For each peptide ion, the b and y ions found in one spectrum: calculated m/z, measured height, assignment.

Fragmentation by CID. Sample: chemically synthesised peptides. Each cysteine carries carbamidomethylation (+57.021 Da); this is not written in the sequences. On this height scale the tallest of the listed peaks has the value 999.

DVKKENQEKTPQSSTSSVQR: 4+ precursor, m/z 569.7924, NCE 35
m/z=175.119 | h=33 | label=y(1)+
m/z=201.627 | h=1 | label=y(3)++
m/z=215.103 | h=55 | label=b(2)+
m/z=238.798 | h=3 | label=b(6)+++
m/z=281.484 | h=3 | label=b(7)+++
m/z=300.671 | h=5 | label=b(5)++
m/z=303.178 | h=131 | label=y(2)+
m/z=324.498 | h=2 | label=b(8)+++
m/z=343.198 | h=10 | label=b(3)+
m/z=357.693 | h=13 | label=b(6)++
m/z=367.196 | h=8 | label=b(9)+++
m/z=382.698 | h=16 | label=y(7)++
m/z=402.246 | h=229 | label=y(3)+
m/z=426.215 | h=49 | label=y(8)++
m/z=478.911 | h=42 | label=y(13)+++
m/z=486.243 | h=40 | label=b(8)++
m/z=521.597 | h=33 | label=y(14)+++
m/z=533.937 | h=159 | label=b(14)+++
m/z=550.291 | h=289 | label=b(9)++
m/z=559.611 | h=36 | label=y(15)+++
m/z=567.620 | h=9 | label=b(15)+++
m/z=576.310 | h=999 | label=y(5)+
m/z=589.294 | h=35 | label=y(11)++
m/z=596.630 | h=115 | label=b(16)+++
m/z=600.335 | h=24 | label=b(5)+
m/z=600.815 | h=105 | label=b(10)++
m/z=602.626 | h=38 | label=y(16)+++
m/z=625.641 | h=45 | label=b(17)+++
m/z=645.324 | h=108 | label=y(17)+++
m/z=649.341 | h=23 | label=b(11)++
m/z=653.341 | h=92 | label=y(12)++
m/z=658.664 | h=34 | label=b(18)+++
m/z=677.358 | h=814 | label=y(6)+
m/z=701.350 | h=52 | label=b(19)+++
m/z=713.370 | h=282 | label=b(12)++
m/z=714.378 | h=90 | label=b(6)+
m/z=717.863 | h=64 | label=y(13)++
m/z=721.045 | h=31 | label=y(19)+++
m/z=756.886 | h=177 | label=b(13)++
m/z=764.390 | h=245 | label=y(7)+
m/z=781.892 | h=23 | label=y(14)++
m/z=800.402 | h=236 | label=b(14)++
m/z=838.914 | h=5 | label=y(15)++
m/z=842.437 | h=71 | label=b(7)+
m/z=851.422 | h=409 | label=y(8)+
m/z=894.442 | h=36 | label=b(16)++
m/z=903.435 | h=11 | label=y(16)++
m/z=937.958 | h=33 | label=b(17)++
m/z=967.482 | h=4 | label=y(17)++
m/z=971.479 | h=21 | label=b(8)+
m/z=979.480 | h=10 | label=y(9)+
m/z=987.492 | h=18 | label=b(18)++
m/z=1031.530 | h=1 | label=y(18)++
m/z=1051.522 | h=1 | label=b(19)++
m/z=1076.533 | h=7 | label=y(10)+
m/z=1099.574 | h=7 | label=b(9)+
m/z=1177.581 | h=2 | label=y(11)+
m/z=1200.622 | h=5 | label=b(10)+
m/z=1297.675 | h=1 | label=b(11)+
m/z=1305.676 | h=1 | label=y(12)+
m/z=1425.733 | h=1 | label=b(12)+
m/z=1562.777 | h=1 | label=y(14)+

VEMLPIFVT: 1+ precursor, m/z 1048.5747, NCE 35
m/z=360.159 | h=20 | label=b(3)+
m/z=366.202 | h=8 | label=y(3)+
m/z=473.243 | h=32 | label=b(4)+
m/z=479.286 | h=2 | label=y(4)+
m/z=570.296 | h=66 | label=b(5)+
m/z=576.339 | h=525 | label=y(5)+
m/z=683.380 | h=129 | label=b(6)+
m/z=689.423 | h=71 | label=y(6)+
m/z=820.464 | h=44 | label=y(7)+
m/z=830.448 | h=347 | label=b(7)+
m/z=929.516 | h=999 | label=b(8)+
m/z=949.506 | h=2 | label=y(8)+

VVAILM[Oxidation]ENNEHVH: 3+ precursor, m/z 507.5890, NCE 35
m/z=156.077 | h=8 | label=y(1)+
m/z=199.144 | h=113 | label=b(2)+
m/z=255.145 | h=3 | label=y(2)+
m/z=261.127 | h=1 | label=y(4)++
m/z=270.181 | h=32 | label=b(3)+
m/z=318.148 | h=2 | label=y(5)++
m/z=375.170 | h=7 | label=y(6)++
m/z=383.265 | h=25 | label=b(4)+
m/z=392.204 | h=6 | label=y(3)+
m/z=439.691 | h=6 | label=y(7)++
m/z=496.349 | h=21 | label=b(5)+
m/z=513.209 | h=16 | label=y(8)++
m/z=521.247 | h=3 | label=y(4)+
m/z=569.751 | h=136 | label=y(9)++
m/z=626.293 | h=85 | label=y(10)++
m/z=635.290 | h=9 | label=y(5)+
m/z=643.385 | h=5 | label=b(6)+
m/z=661.812 | h=999 | label=y(11)++
m/z=683.345 | h=57 | label=b(12)++
m/z=711.346 | h=91 | label=y(12)++
m/z=749.333 | h=4 | label=y(6)+
m/z=772.427 | h=3 | label=b(7)+
m/z=878.375 | h=4 | label=y(7)+
m/z=886.470 | h=6 | label=b(8)+
m/z=1000.513 | h=1 | label=b(9)+
m/z=1025.411 | h=1 | label=y(8)+
m/z=1138.495 | h=1 | label=y(9)+
m/z=1266.615 | h=1 | label=b(11)+

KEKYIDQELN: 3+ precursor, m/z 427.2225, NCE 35
m/z=129.576 | h=31 | label=b(2)++
m/z=133.061 | h=62 | label=y(1)+
m/z=246.145 | h=9 | label=y(2)+
m/z=258.145 | h=4 | label=b(2)+
m/z=275.155 | h=1 | label=b(4)++
m/z=331.697 | h=19 | label=b(5)++
m/z=375.187 | h=7 | label=y(3)+
m/z=386.240 | h=3 | label=b(3)+
m/z=389.211 | h=22 | label=b(6)++
m/z=453.240 | h=19 | label=b(7)++
m/z=503.246 | h=8 | label=y(4)+
m/z=511.761 | h=109 | label=y(8)++
m/z=517.761 | h=169 | label=b(8)++
m/z=549.303 | h=10 | label=b(4)+
m/z=574.303 | h=999 | label=b(9)++
m/z=576.283 | h=362 | label=y(9)++
m/z=618.273 | h=66 | label=y(5)+
m/z=662.387 | h=8 | label=b(5)+
m/z=731.357 | h=1 | label=y(6)+
m/z=777.414 | h=2 | label=b(6)+
m/z=894.420 | h=1 | label=y(7)+
m/z=905.473 | h=1 | label=b(7)+
m/z=1022.515 | h=3 | label=y(8)+
m/z=1034.515 | h=2 | label=b(8)+

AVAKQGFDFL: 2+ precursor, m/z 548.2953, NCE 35
m/z=171.113 | h=135 | label=b(2)+
m/z=242.150 | h=82 | label=b(3)+
m/z=279.170 | h=245 | label=y(2)+
m/z=370.245 | h=70 | label=b(4)+
m/z=394.197 | h=105 | label=y(3)+
m/z=409.214 | h=59 | label=b(8)++
m/z=463.243 | h=257 | label=y(8)++
m/z=482.748 | h=999 | label=b(9)++
m/z=498.303 | h=89 | label=b(5)+
m/z=512.777 | h=41 | label=y(9)++
m/z=541.266 | h=54 | label=y(4)+
m/z=555.325 | h=31 | label=b(6)+
m/z=598.287 | h=44 | label=y(5)+
m/z=702.393 | h=272 | label=b(7)+
m/z=726.346 | h=139 | label=y(6)+
m/z=817.420 | h=564 | label=b(8)+
m/z=854.441 | h=153 | label=y(7)+
m/z=925.478 | h=680 | label=y(8)+
m/z=964.489 | h=227 | label=b(9)+
m/z=1024.546 | h=1 | label=y(9)+

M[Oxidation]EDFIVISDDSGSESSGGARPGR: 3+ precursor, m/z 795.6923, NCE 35
m/z=243.151 | h=4 | label=y(4)++
m/z=277.085 | h=37 | label=b(2)+
m/z=307.180 | h=4 | label=y(6)++
m/z=329.193 | h=16 | label=y(3)+
m/z=379.207 | h=9 | label=y(8)++
m/z=392.112 | h=57 | label=b(3)+
m/z=485.294 | h=12 | label=y(4)+
m/z=487.244 | h=29 | label=y(10)++
m/z=530.760 | h=13 | label=y(11)++
m/z=539.181 | h=71 | label=b(4)+
m/z=556.331 | h=13 | label=y(5)+
m/z=559.271 | h=29 | label=y(12)++
m/z=602.787 | h=95 | label=y(13)++
m/z=613.353 | h=17 | label=y(6)+
m/z=652.265 | h=98 | label=b(5)+
m/z=660.300 | h=54 | label=y(14)++
m/z=670.374 | h=32 | label=y(7)+
m/z=717.814 | h=121 | label=y(15)++
m/z=751.333 | h=177 | label=b(6)+
m/z=757.406 | h=37 | label=y(8)+
m/z=761.330 | h=498 | label=y(16)++
m/z=817.872 | h=569 | label=y(17)++
m/z=844.438 | h=19 | label=y(9)+
m/z=864.417 | h=78 | label=b(7)+
m/z=867.406 | h=999 | label=y(18)++
m/z=923.948 | h=411 | label=y(19)++
m/z=951.449 | h=44 | label=b(8)+
m/z=973.481 | h=14 | label=y(10)+
m/z=997.482 | h=362 | label=y(20)++
m/z=1054.996 | h=486 | label=y(21)++
m/z=1060.513 | h=18 | label=y(11)+
m/z=1066.476 | h=25 | label=b(9)+
m/z=1077.468 | h=21 | label=b(21)++
m/z=1105.979 | h=15 | label=b(22)++
m/z=1117.534 | h=6 | label=y(12)+
m/z=1119.517 | h=89 | label=y(22)++
m/z=1181.503 | h=21 | label=b(10)+
m/z=1204.567 | h=7 | label=y(13)+
m/z=1268.535 | h=8 | label=b(11)+
m/z=1319.594 | h=12 | label=y(14)+
m/z=1434.620 | h=1 | label=y(15)+
m/z=1541.631 | h=3 | label=b(14)+

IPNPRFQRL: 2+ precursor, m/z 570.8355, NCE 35
m/z=211.144 | h=6 | label=b(2)+
m/z=282.169 | h=1 | label=y(4)++
m/z=288.203 | h=4 | label=y(2)+
m/z=289.674 | h=1 | label=b(5)++
m/z=325.187 | h=10 | label=b(3)+
m/z=360.219 | h=1 | label=y(5)++
m/z=363.208 | h=1 | label=b(6)++
m/z=408.746 | h=47 | label=y(6)++
m/z=416.262 | h=7 | label=y(3)+
m/z=422.240 | h=4 | label=b(4)+
m/z=427.238 | h=5 | label=b(7)++
m/z=465.767 | h=21 | label=y(7)++
m/z=505.288 | h=146 | label=b(8)++
m/z=514.293 | h=999 | label=y(8)++
m/z=563.330 | h=45 | label=y(4)+
m/z=578.341 | h=8 | label=b(5)+
m/z=719.431 | h=1 | label=y(5)+
m/z=725.409 | h=4 | label=b(6)+
m/z=816.484 | h=6 | label=y(6)+
m/z=853.468 | h=12 | label=b(7)+
m/z=930.527 | h=2 | label=y(7)+
m/z=1009.569 | h=4 | label=b(8)+
m/z=1027.580 | h=1 | label=y(8)+

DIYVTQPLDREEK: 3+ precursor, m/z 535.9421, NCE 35
m/z=203.103 | h=6 | label=y(3)++
m/z=229.118 | h=581 | label=b(2)+
m/z=276.155 | h=45 | label=y(2)+
m/z=281.153 | h=33 | label=y(4)++
m/z=392.182 | h=245 | label=b(3)+
m/z=395.209 | h=18 | label=y(6)++
m/z=405.198 | h=17 | label=y(3)+
m/z=443.735 | h=78 | label=y(7)++
m/z=491.250 | h=229 | label=b(4)+
m/z=507.764 | h=251 | label=y(8)++
m/z=558.288 | h=999 | label=y(9)++
m/z=561.299 | h=30 | label=y(4)+
m/z=592.298 | h=42 | label=b(5)+
m/z=601.314 | h=28 | label=b(10)++
m/z=607.822 | h=927 | label=y(10)++
m/z=665.836 | h=61 | label=b(11)++
m/z=676.326 | h=16 | label=y(5)+
m/z=720.356 | h=24 | label=b(6)+
m/z=730.357 | h=100 | label=b(12)++
m/z=789.410 | h=14 | label=y(6)+
m/z=817.409 | h=8 | label=b(7)+
m/z=886.463 | h=14 | label=y(7)+
m/z=930.493 | h=3 | label=b(8)+
m/z=1014.521 | h=3 | label=y(8)+
m/z=1045.520 | h=1 | label=b(9)+
m/z=1214.638 | h=1 | label=y(10)+
m/z=1330.664 | h=2 | label=b(11)+

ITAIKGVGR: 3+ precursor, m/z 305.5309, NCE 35
m/z=88.063 | h=1 | label=y(1)++
m/z=116.574 | h=1 | label=y(2)++
m/z=166.108 | h=1 | label=y(3)++
m/z=175.119 | h=2 | label=y(1)+
m/z=194.619 | h=8 | label=y(4)++
m/z=215.139 | h=163 | label=b(2)+
m/z=232.140 | h=17 | label=y(2)+
m/z=258.666 | h=29 | label=y(5)++
m/z=264.181 | h=6 | label=b(5)++
m/z=286.176 | h=4 | label=b(3)+
m/z=292.692 | h=1 | label=b(6)++
m/z=315.208 | h=36 | label=y(6)++
m/z=331.209 | h=3 | label=y(3)+
m/z=342.226 | h=3 | label=b(7)++
m/z=350.727 | h=999 | label=y(7)++
m/z=388.230 | h=40 | label=y(4)+
m/z=399.260 | h=5 | label=b(4)+
m/z=401.251 | h=864 | label=y(8)++
m/z=516.325 | h=16 | label=y(5)+
m/z=527.355 | h=3 | label=b(5)+
m/z=584.377 | h=1 | label=b(6)+
m/z=629.409 | h=1 | label=y(6)+

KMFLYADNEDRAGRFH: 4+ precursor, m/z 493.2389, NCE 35
m/z=152.076 | h=1 | label=y(2)++
m/z=156.077 | h=10 | label=y(1)+
m/z=196.440 | h=1 | label=y(5)+++
m/z=204.109 | h=1 | label=b(3)++
m/z=230.127 | h=8 | label=y(3)++
m/z=258.638 | h=3 | label=y(4)++
m/z=260.143 | h=18 | label=b(2)+
m/z=260.651 | h=18 | label=b(4)++
m/z=294.156 | h=5 | label=y(5)++
m/z=329.830 | h=6 | label=y(8)+++
m/z=342.183 | h=54 | label=b(5)++
m/z=372.207 | h=73 | label=y(6)++
m/z=377.701 | h=67 | label=b(6)++
m/z=406.187 | h=230 | label=y(10)+++
m/z=407.211 | h=107 | label=b(3)+
m/z=429.866 | h=711 | label=y(11)+++
m/z=435.215 | h=16 | label=b(7)++
m/z=459.246 | h=9 | label=y(3)+
m/z=461.884 | h=11 | label=b(11)+++
m/z=485.563 | h=34 | label=b(12)+++
m/z=492.236 | h=1 | label=b(8)++
m/z=494.241 | h=6 | label=y(8)++
m/z=504.570 | h=27 | label=b(13)+++
m/z=516.268 | h=15 | label=y(4)+
m/z=520.295 | h=700 | label=b(4)+
m/z=551.263 | h=411 | label=y(9)++
m/z=556.603 | h=42 | label=b(14)+++
m/z=556.758 | h=42 | label=b(9)++
m/z=570.938 | h=69 | label=y(14)+++
m/z=587.305 | h=9 | label=y(5)+
m/z=605.626 | h=30 | label=b(15)+++
m/z=608.776 | h=921 | label=y(10)++
m/z=614.271 | h=173 | label=b(10)++
m/z=614.618 | h=173 | label=y(15)+++
m/z=644.295 | h=999 | label=y(11)++
m/z=683.359 | h=447 | label=b(5)+
m/z=692.322 | h=4 | label=b(11)++
m/z=725.827 | h=342 | label=y(12)++
m/z=743.406 | h=3 | label=y(6)+
m/z=754.396 | h=78 | label=b(6)+
m/z=756.351 | h=20 | label=b(13)++
m/z=782.369 | h=132 | label=y(13)++
m/z=834.402 | h=1 | label=b(14)++
m/z=855.903 | h=33 | label=y(14)++
m/z=858.433 | h=5 | label=y(7)+
m/z=869.423 | h=44 | label=b(7)+
m/z=921.423 | h=1 | label=y(15)++
m/z=983.466 | h=4 | label=b(8)+
m/z=1101.518 | h=1 | label=y(9)+
m/z=1112.508 | h=1 | label=b(9)+
m/z=1227.535 | h=6 | label=b(10)+

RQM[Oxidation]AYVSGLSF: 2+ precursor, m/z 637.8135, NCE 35
m/z=253.118 | h=274 | label=y(2)+
m/z=285.167 | h=18 | label=b(2)+
m/z=333.655 | h=7 | label=b(5)++
m/z=366.202 | h=26 | label=y(3)+
m/z=383.189 | h=122 | label=b(6)++
m/z=423.224 | h=32 | label=y(4)+
m/z=432.202 | h=22 | label=b(3)+
m/z=455.216 | h=108 | label=b(8)++
m/z=503.239 | h=65 | label=b(4)+
m/z=510.256 | h=207 | label=y(5)+
m/z=511.758 | h=329 | label=b(9)++
m/z=555.274 | h=999 | label=b(10)++
m/z=609.324 | h=174 | label=y(6)+
m/z=666.303 | h=109 | label=b(5)+
m/z=765.371 | h=295 | label=b(6)+
m/z=772.388 | h=25 | label=y(7)+
m/z=843.425 | h=6 | label=y(8)+
m/z=852.403 | h=98 | label=b(7)+
m/z=909.425 | h=112 | label=b(8)+
m/z=990.460 | h=6 | label=y(9)+
m/z=1022.509 | h=487 | label=b(9)+
m/z=1109.541 | h=48 | label=b(10)+
m/z=1118.519 | h=1 | label=y(10)+

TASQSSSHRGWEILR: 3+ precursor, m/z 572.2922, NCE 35
m/z=173.092 | h=28 | label=b(2)+
m/z=175.119 | h=8 | label=y(1)+
m/z=201.147 | h=8 | label=y(3)++
m/z=260.124 | h=18 | label=b(3)+
m/z=265.668 | h=3 | label=y(4)++
m/z=288.203 | h=4 | label=y(2)+
m/z=358.708 | h=3 | label=y(5)++
m/z=387.219 | h=4 | label=y(6)++
m/z=388.183 | h=9 | label=b(4)+
m/z=401.287 | h=25 | label=y(3)+
m/z=465.269 | h=26 | label=y(7)++
m/z=471.723 | h=15 | label=b(9)++
m/z=475.215 | h=16 | label=b(5)+
m/z=500.234 | h=35 | label=b(10)++
m/z=530.330 | h=25 | label=y(4)+
m/z=533.799 | h=42 | label=y(8)++
m/z=562.247 | h=20 | label=b(6)+
m/z=577.315 | h=11 | label=y(9)++
m/z=593.273 | h=15 | label=b(11)++
m/z=620.831 | h=137 | label=y(10)++
m/z=649.279 | h=7 | label=b(7)+
m/z=657.795 | h=24 | label=b(12)++
m/z=664.347 | h=347 | label=y(11)++
m/z=714.337 | h=8 | label=b(13)++
m/z=716.409 | h=11 | label=y(5)+
m/z=728.376 | h=314 | label=y(12)++
m/z=770.879 | h=15 | label=b(14)++
m/z=771.892 | h=999 | label=y(13)++
m/z=786.338 | h=11 | label=b(8)+
m/z=807.411 | h=55 | label=y(14)++
m/z=929.532 | h=3 | label=y(7)+
m/z=942.439 | h=3 | label=b(9)+
m/z=999.460 | h=4 | label=b(10)+
m/z=1066.590 | h=1 | label=y(8)+
m/z=1153.623 | h=1 | label=y(9)+
m/z=1314.582 | h=1 | label=b(12)+

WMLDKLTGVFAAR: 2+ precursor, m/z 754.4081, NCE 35
m/z=246.156 | h=57 | label=y(2)+
m/z=310.679 | h=42 | label=y(6)++
m/z=317.193 | h=70 | label=y(3)+
m/z=318.127 | h=169 | label=b(2)+
m/z=361.203 | h=28 | label=y(7)++
m/z=394.212 | h=7 | label=b(6)++
m/z=431.211 | h=96 | label=b(3)+
m/z=444.736 | h=27 | label=b(7)++
m/z=464.262 | h=205 | label=y(4)+
m/z=473.247 | h=13 | label=b(8)++
m/z=522.781 | h=18 | label=b(9)++
m/z=539.306 | h=16 | label=y(10)++
m/z=546.238 | h=241 | label=b(4)+
m/z=563.330 | h=94 | label=y(5)+
m/z=595.848 | h=559 | label=y(11)++
m/z=596.315 | h=559 | label=b(10)++
m/z=620.352 | h=458 | label=y(6)+
m/z=661.368 | h=256 | label=y(12)++
m/z=667.352 | h=82 | label=b(12)++
m/z=674.333 | h=236 | label=b(5)+
m/z=721.399 | h=999 | label=y(7)+
m/z=787.417 | h=187 | label=b(6)+
m/z=834.483 | h=850 | label=y(8)+
m/z=888.465 | h=104 | label=b(7)+
m/z=945.486 | h=36 | label=b(8)+
m/z=962.578 | h=367 | label=y(9)+
m/z=1044.555 | h=83 | label=b(9)+
m/z=1077.605 | h=241 | label=y(10)+
m/z=1190.689 | h=180 | label=y(11)+
m/z=1191.623 | h=178 | label=b(10)+
m/z=1262.660 | h=21 | label=b(11)+
m/z=1321.730 | h=14 | label=y(12)+
m/z=1333.697 | h=40 | label=b(12)+